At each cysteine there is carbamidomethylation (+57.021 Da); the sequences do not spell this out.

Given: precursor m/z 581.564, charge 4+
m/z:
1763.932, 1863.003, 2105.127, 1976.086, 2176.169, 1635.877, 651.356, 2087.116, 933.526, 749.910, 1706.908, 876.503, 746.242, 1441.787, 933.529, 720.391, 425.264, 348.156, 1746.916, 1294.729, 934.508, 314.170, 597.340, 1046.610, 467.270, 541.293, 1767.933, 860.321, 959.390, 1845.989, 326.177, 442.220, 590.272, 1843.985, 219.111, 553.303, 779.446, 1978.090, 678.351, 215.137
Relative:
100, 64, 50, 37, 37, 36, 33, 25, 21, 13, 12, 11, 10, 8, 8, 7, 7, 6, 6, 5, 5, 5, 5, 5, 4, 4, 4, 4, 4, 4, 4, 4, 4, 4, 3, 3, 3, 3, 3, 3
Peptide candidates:
1. FAEIVGAHGFTFIGPKPEHIR (prob. 0.99)
Modifications: none
Formula: C110H163N29O27
Explained intensity: 87%
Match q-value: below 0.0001
Protein's organism: Caulobacter vibrioides
Order taken from the database: P17-E18, H19-R21
Assigned peaks:
  1763.93 y16
  1863.00 y17
  2105.13 y19
  1976.09 y18
  2176.17 y20
  1635.88 y14
  651.36 y5
  2087.12 y19-H2O
  933.53 y8
  749.91 y13++
  1706.91 y15
  876.50 y7
  1441.79 y12
  425.26 y3
  348.16 b3
  1746.92 y16-NH3
  1294.73 y11
  314.17 int AEI
  597.34 y10++
  1046.61 y9
  467.27 y8++
  1845.99 y17-NH3
  219.11 b2
  779.45 y6

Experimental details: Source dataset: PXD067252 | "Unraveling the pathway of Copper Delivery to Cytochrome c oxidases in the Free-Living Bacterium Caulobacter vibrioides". Source organism: Caulobacter vibrioides NA1000. Experimental condition: strain: NA1000; material: whole cells. The sample was digested using trypsin. Recorded on timsTOF Pro.